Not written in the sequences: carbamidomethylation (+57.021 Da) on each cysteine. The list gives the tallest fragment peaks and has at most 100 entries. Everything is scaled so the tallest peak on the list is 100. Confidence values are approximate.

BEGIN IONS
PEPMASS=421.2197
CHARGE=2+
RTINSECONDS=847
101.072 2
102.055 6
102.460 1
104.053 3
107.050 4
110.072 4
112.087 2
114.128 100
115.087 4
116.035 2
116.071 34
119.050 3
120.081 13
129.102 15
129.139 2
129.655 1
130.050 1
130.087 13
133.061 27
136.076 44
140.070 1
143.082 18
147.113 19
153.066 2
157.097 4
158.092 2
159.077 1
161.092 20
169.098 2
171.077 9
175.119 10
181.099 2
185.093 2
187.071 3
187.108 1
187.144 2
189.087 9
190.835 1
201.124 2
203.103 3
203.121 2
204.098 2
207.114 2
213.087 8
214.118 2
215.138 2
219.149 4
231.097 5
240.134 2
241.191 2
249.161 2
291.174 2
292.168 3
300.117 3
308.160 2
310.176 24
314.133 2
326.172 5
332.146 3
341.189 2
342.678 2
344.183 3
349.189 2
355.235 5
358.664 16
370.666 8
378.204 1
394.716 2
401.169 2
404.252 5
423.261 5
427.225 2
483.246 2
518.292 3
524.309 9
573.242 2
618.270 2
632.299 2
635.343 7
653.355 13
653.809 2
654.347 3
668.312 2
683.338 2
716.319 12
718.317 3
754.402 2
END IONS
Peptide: STETIYK
Confidence: very strong
Mods: none
Calculated monoisotopic mass: 840.4229 Da
Bond coverage: 6 of 6
Order not fixed by the main ion series: none
Labelled peaks: y1 (147.113), y2 (310.176), y3 (423.261), y4 (524.309), y5 (653.355), y6 (754.402), b2 (189.087), y1-H2O (129.102), y1-NH3 (130.087), y2-H2O (292.168), y5-H2O (635.343), b2-H2O (171.077), b3-H2O (300.117), b4-H2O (401.169), a2 (161.092), TET-H2O internal (314.133), ETI-H2O internal (326.172), TET internal (332.146), ETI internal (344.183), TIY internal (378.204), Imm-E (102.055), Imm-Y (136.076)

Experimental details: Enzyme used for proteolysis: trypsin. The spectra come from Q Exactive HF, and fragmentation was by HCD.